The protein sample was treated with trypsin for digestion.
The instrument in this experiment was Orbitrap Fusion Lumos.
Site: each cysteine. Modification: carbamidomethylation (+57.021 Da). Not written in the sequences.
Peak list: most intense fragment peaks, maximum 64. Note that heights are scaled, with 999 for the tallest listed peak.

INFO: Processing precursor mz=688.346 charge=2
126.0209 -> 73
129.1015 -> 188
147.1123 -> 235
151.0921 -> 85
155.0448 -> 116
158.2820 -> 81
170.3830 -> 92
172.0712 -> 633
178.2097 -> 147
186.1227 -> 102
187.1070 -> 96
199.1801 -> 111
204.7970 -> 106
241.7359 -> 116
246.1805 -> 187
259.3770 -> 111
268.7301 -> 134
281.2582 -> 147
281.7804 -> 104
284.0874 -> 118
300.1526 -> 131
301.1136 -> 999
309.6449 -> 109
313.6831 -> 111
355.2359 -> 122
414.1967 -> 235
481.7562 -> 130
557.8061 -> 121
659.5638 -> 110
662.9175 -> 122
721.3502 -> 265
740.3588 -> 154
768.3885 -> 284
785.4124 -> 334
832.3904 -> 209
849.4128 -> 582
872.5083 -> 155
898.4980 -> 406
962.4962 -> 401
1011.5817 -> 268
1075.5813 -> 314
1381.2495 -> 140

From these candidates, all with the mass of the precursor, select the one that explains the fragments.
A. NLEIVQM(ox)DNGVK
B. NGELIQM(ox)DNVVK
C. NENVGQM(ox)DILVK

Best fit: B
Matching the b and y ions to the spectrum gives 2 for A, 10 for B and 2 for C.

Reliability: almost certain, 99%
Peak annotations: 301.1136 (b3) | 172.0712 (b2) | 849.4128 (y7) | 898.4980 (y8-CH4SO) | 962.4962 (y8) | 785.4124 (y7-CH4SO) | 1075.5813 (y9) | 1011.5817 (y9-CH4SO) | 721.3502 (y6) | 414.1967 (b4) | 147.1123 (y1) | 832.3904 (y7-NH3) | 129.1015 (y1-H2O) | 246.1805 (y2) | 300.1526 (int GEL) | 481.7562 (y8++) | 355.2359 (int LIQ) | 284.0874 (b3-NH3) | 155.0448 (b2-NH3)